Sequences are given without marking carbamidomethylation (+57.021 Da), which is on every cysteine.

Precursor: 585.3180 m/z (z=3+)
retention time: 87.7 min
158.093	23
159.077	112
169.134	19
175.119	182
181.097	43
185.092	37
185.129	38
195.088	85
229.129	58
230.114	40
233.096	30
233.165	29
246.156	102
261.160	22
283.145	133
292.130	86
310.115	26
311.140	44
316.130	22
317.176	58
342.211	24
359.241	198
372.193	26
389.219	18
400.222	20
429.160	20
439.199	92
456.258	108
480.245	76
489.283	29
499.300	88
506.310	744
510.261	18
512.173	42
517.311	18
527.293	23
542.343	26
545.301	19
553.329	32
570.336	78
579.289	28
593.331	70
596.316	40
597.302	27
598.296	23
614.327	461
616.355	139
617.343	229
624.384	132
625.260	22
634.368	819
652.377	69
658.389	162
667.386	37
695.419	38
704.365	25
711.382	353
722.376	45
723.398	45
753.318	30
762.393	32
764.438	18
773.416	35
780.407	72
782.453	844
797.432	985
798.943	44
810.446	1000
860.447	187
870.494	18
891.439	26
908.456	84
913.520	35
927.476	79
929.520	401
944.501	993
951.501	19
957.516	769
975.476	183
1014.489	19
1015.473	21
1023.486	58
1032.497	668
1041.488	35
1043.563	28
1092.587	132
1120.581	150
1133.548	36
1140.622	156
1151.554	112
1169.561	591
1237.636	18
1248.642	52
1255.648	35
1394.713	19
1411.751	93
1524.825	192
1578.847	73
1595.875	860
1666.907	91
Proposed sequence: SAALRDPVFYQFIAR (near certain)
Mods: none
Formula: C82H124N22O21
Bond coverage: 14 of 14
Neutral mass: 1752.932 Da
Specificity: one end was not made by the enzyme
Order not fixed by the main ion series: none
Interpreted peaks: 175.119 (y1); 246.156 (y2); 359.241 (y3); 506.310 (y4); 634.368 (y5); 797.432 (y6); 944.501 (y7); 1043.563 (y8); 1140.622 (y9); 1255.648 (y10); 1411.751 (y11); 1524.825 (y12); 1595.875 (y13); 1666.907 (y14); 159.077 (b2); 230.114 (b3); 499.300 (b5); 614.327 (b6); 711.382 (b7); 810.446 (b8); 957.516 (b9); 1120.581 (b10); 1248.642 (b11); 158.093 (y1-NH3); 229.129 (y2-NH3); 342.211 (y3-NH3); 489.283 (y4-NH3); 617.343 (y5-NH3); 780.407 (y6-NH3); 927.476 (y7-NH3); 1237.636 (y10-H2O); 1394.713 (y11-NH3); 1578.847 (y13-NH3); 596.316 (b6-H2O); 597.302 (b6-NH3); 782.453 (a8); 929.520 (a9); 1092.587 (a10); 185.129 (internal AL); 233.165 (internal FI-CO); 261.160 (internal FI); 283.145 (internal FY-CO); 292.130 (internal YQ); 311.140 (internal FY); 389.219 (internal QFI); 439.199 (internal FYQ); 456.258 (internal ALRD)

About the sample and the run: Conditions of this sample: organism: Cuerna striata; material: spermatostyles (pooled from several males); extract: SDS-PAGE gel slice, in-gel tryptic digest; fraction: gel slice 2. The proteins underwent trypsin digestion. Acquisition instrument: Orbitrap Fusion Lumos.